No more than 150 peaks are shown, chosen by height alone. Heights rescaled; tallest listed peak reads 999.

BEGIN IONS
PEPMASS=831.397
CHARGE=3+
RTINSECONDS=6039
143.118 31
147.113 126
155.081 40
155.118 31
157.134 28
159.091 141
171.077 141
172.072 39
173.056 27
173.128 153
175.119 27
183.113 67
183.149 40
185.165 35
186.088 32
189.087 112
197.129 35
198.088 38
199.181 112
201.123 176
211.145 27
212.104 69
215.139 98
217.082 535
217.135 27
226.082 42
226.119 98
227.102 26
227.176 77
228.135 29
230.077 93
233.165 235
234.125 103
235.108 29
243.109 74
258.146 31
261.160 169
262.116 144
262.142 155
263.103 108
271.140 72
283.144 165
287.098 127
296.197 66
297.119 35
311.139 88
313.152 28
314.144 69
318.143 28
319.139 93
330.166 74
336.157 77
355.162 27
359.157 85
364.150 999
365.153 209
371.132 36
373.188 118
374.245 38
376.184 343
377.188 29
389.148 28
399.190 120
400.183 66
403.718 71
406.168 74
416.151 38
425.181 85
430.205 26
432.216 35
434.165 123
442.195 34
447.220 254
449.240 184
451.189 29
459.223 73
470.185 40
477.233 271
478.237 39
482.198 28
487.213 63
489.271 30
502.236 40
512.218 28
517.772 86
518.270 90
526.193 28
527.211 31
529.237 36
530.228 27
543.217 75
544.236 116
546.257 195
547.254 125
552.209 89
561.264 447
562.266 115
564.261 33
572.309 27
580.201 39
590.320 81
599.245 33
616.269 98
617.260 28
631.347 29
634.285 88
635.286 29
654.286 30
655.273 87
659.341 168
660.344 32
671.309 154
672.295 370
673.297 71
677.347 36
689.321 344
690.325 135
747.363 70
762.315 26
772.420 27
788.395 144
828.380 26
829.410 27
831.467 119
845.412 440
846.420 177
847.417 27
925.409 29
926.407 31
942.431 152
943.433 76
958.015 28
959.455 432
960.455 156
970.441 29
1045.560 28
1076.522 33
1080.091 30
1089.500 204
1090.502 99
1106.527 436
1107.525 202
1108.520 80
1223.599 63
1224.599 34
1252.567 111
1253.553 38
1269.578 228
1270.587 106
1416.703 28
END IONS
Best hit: TDFILSLGDNFYFNGVQNANDK
Probability: 99%
Modifications: none; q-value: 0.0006; Organism: Equus caballus; Neutral mass: 2491.169 Da; Order not fixed by the main ion series: T1-D2, L7-N10
Matched peaks: {"147.113": "y1", "172.072": "NG internal", "173.056": "GD internal", "173.128": "LS-CO internal", "183.113": "LS-H2O internal", "186.088": "NA internal", "189.087": "a2", "199.181": "IL-CO internal", "201.123": "LS internal", "217.082": "b2", "227.176": "IL internal", "228.135": "VQ internal", "230.077": "DN internal", "233.165": "FI-CO internal", "235.108": "DF-CO internal", "243.109": "QN internal", "258.146": "SLG internal", "261.160": "FI internal", "262.142": "y2", "263.103": "DF internal", "271.140": "NGV internal", "283.144": "FY-CO internal", "287.098": "GDN internal", "311.139": "FY internal", "314.144": "QNA internal", "319.139": "FNG internal", "336.157": "a3", "359.157": "y3-NH3", "364.150": "b3", "365.153": "b3 isotope", "374.245": "FIL internal", "376.184": "y3", "377.188": "y3 isotope", "400.183": "LGDN internal", "425.181": "NFY internal", "434.165": "GDNF internal", "447.220": "y4", "449.240": "a4", "459.223": "b4-H2O", "477.233": "b4", "478.237": "b4 isotope", "489.271": "DFIL internal", "544.236": "y5-NH3", "561.264": "y5", "562.266": "y5 isotope", "572.309": "b5-H2O", "590.320": "b5", "659.341": "b6-H2O", "660.344": "b6-H2O isotope", "671.309": "y6-H2O", "672.295": "y6-NH3", "673.297": "y6-NH3 isotope", "677.347": "b6", "689.321": "y6", "690.325": "y6 isotope", "772.420": "b7-H2O", "788.395": "y7", "828.380": "y8-NH3", "845.412": "y8", "846.420": "y8 isotope", "847.417": "y8 2nd isotope", "942.431": "y9-NH3", "943.433": "y9-NH3 isotope", "959.455": "y9", "960.455": "y9 isotope", "1076.522": "b10", "1089.500": "y10-NH3", "1090.502": "y10-NH3 isotope", "1106.527": "y10", "1107.525": "y10 isotope", "1108.520": "y10 2nd isotope", "1223.599": "b11", "1224.599": "b11 isotope", "1252.567": "y11-NH3", "1269.578": "y11", "1270.587": "y11 isotope"}

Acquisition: Sampled organism(s): Equus caballus. The proteins had been digested by trypsin. For these spectra the fragmentation method was HCD.